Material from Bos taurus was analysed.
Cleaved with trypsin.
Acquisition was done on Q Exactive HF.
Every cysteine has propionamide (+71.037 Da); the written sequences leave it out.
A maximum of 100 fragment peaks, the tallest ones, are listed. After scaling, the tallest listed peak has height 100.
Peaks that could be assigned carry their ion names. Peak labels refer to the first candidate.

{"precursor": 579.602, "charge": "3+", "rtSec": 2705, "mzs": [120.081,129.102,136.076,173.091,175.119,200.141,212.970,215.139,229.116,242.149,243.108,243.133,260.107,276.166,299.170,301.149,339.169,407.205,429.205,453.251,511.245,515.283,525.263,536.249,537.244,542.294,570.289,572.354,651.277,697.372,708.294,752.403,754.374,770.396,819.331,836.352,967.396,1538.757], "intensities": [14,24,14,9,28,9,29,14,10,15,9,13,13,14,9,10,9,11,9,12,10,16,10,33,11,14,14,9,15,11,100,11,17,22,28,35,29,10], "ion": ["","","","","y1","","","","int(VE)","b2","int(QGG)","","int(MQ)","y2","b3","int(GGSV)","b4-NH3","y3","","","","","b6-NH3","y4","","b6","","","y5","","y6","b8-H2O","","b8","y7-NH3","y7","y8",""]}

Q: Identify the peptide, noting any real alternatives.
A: IQGGSVVEMQGDEMTR
Match confidence: 99%

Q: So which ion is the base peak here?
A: Identity of m/z 708.294: y6 - the last 6 residues (GDEMTR), charge 1+.

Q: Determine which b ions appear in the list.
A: b2, b3, b6 and b8.